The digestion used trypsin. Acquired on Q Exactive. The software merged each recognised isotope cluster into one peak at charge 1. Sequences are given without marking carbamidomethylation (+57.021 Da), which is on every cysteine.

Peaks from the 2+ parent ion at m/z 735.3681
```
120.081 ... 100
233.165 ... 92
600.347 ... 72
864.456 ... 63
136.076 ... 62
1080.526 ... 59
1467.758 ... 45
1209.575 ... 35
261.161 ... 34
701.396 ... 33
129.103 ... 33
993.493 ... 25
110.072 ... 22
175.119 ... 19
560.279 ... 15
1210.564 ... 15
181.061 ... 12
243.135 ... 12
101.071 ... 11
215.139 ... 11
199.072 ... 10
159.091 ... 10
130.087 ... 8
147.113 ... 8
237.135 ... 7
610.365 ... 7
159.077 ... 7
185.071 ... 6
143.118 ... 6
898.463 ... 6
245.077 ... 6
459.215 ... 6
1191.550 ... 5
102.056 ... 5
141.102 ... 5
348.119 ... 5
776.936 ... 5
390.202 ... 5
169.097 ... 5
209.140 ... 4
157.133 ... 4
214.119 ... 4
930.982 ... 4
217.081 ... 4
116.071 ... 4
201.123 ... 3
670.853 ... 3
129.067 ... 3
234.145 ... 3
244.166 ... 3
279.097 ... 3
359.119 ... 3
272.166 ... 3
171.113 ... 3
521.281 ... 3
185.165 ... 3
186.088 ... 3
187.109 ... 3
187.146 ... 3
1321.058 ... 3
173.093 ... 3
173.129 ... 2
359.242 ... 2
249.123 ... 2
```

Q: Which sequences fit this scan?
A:
  FLESEYTPQSLR - firm, 99%

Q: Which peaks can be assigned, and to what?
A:
imm(Q): 101.071
imm(E): 102.056
imm(F): 120.081
imm(Y): 136.076
int SL-CO: 173.129
y1: 175.119
int ES-H2O: 199.072
int SL: 201.123
int LE-CO: 215.139
int ES: 217.081
a2: 233.165
int LE: 243.135
b2: 261.161
b3: 390.202
y5: 600.347
y6: 701.396
y7: 864.456
y8: 993.493
y9: 1080.526
y10: 1209.575

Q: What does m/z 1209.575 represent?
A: m/z 1209.575, ion y10, the last 10 residues (ESEYTPQSLR), charge 1+.

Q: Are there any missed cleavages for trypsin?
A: No site was missed.